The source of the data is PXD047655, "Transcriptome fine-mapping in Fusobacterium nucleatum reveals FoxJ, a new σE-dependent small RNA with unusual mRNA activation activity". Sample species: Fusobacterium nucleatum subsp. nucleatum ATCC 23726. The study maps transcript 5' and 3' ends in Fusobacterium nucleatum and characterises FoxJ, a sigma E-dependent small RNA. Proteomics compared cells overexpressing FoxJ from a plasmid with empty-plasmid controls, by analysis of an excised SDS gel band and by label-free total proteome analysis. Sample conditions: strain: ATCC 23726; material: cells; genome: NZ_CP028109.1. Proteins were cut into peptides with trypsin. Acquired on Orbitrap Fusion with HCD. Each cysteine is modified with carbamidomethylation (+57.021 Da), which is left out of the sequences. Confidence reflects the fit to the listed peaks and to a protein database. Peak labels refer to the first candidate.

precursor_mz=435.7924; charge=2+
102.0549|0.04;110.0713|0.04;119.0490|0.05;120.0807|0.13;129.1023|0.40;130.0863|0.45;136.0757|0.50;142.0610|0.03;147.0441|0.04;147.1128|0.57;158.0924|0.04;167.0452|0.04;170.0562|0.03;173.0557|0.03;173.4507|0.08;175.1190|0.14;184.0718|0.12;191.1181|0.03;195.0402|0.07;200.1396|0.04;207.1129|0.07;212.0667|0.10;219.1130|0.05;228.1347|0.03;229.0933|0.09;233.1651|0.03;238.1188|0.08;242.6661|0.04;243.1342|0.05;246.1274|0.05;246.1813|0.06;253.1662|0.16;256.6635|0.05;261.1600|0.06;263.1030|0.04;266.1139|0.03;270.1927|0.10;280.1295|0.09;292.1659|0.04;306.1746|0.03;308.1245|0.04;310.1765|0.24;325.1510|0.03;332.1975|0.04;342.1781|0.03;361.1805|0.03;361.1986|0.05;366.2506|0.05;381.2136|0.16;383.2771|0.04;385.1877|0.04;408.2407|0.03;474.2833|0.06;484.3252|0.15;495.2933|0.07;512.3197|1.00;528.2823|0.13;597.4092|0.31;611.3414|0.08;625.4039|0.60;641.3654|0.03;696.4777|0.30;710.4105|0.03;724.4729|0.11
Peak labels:
147.1128	y1 +K
246.1813	y2 +V
270.1927	b2 +LR
383.2771	b3 +I
512.3197	b4 +E
256.6635	b4++
625.4039	b5 +L
724.4729	b6 +V
129.1023	y1-H2O
130.0863	y1-NH3
253.1662	b2-NH3
366.2506	b3-NH3
495.2933	b4-NH3
484.3252	a4
597.4092	a5
696.4777	a6
243.1342	int. IE
102.0549	imm E
Suggested sequence: LRIELVK, high
Chemical formula: C40H75N11O10; Calculated mass: 869.5698 Da; Intensity explained: 58%; From protein: Large ribosomal subunit protein uL30 (rpmD, Q8RIH4); Residues: 4-10; Species: Fusobacterium nucleatum; Order not shown by the fragments: L1-R2